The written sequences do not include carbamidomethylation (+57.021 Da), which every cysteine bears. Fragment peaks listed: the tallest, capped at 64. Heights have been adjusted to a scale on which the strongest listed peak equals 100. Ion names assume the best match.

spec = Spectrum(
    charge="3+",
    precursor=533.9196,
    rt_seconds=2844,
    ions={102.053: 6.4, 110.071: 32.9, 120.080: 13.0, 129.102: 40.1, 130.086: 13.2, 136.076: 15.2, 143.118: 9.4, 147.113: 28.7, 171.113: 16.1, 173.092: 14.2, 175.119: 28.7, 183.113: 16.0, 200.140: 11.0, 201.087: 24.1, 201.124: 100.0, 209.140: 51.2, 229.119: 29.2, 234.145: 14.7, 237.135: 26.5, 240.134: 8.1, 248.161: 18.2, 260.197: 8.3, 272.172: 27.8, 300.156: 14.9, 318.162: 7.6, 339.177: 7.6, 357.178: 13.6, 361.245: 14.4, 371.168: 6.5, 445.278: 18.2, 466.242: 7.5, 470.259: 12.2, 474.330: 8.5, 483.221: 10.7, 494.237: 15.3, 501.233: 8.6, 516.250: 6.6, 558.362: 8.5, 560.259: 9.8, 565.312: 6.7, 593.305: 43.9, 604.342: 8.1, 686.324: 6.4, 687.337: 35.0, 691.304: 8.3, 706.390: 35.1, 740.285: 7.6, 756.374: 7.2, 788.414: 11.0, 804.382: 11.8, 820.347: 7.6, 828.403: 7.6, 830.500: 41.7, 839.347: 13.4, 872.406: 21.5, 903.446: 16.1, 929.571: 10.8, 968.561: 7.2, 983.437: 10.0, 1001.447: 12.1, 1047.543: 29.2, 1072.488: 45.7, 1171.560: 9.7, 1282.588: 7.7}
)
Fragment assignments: 201.124 -> a(2) | 1072.488 -> y(9) | 129.102 -> y(1)-H2O | 110.071 -> immonium H | 229.119 -> b(2) | 147.113 -> y(1) | 872.406 -> y(7) | 300.156 -> b(3) | 234.145 -> y(2) | 130.086 -> y(1)-NH3 | 1001.447 -> y(8) | 983.437 -> y(8)-H2O | 1171.560 -> y(10) | 501.233 -> y(8)²⁺ | 1282.588 -> y(11)-H2O | 686.324 -> y(12)²⁺
Sequences that fit:
1. DLAEVAECNHQVSK (secure)
Modifications: only the fixed ones | Calculated mass: 1598.7359 Da | Precursor mass error: +0.7 ppm | Backbone bonds with an ion: 8 of 13 | Measured neutral mass: 1598.737 Da | Stretches of unproven order: D1-L2, C8-V12
Looks chimeric with: HVADAVILTK/2 at m/z 533.82, with 237.135 -> b(2) | 248.161 -> y(2) | 361.245 -> y(3) | 474.330 -> y(4) | 494.237 -> b(5) | 593.305 -> b(6) | 706.390 -> b(7) | 830.500 -> y(8) | 929.571 -> y(9)

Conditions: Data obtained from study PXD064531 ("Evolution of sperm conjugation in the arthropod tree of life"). Conditions of this sample: organism: Cuerna striata; material: spermatostyles (pooled from several males); extract: SDS-PAGE gel slice, in-gel tryptic digest; fraction: gel slice 2. Peptides were generated by digestion with trypsin. The data come from Orbitrap Fusion Lumos.